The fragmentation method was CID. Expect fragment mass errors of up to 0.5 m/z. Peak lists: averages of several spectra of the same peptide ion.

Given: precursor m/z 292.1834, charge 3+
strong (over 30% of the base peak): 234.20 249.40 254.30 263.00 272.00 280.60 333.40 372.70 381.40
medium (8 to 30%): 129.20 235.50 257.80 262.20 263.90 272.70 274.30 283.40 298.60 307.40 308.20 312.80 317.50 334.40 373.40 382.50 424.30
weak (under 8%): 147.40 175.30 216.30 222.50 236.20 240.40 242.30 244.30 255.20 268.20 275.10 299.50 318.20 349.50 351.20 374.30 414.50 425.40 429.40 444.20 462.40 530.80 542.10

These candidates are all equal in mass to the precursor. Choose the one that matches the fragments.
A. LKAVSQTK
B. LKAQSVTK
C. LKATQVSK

Answer: C
b and y ions that find a matching peak: 5 for A, 5 for B and 10 for C.

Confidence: confident
Peak assignments: 333.40 = y3; 272.00 = b5^2; 381.40 = y7^2; 234.20 = y2; 129.20 = y1-H2O; 317.50 = y6^2; 242.30 = b2; 414.50 = b4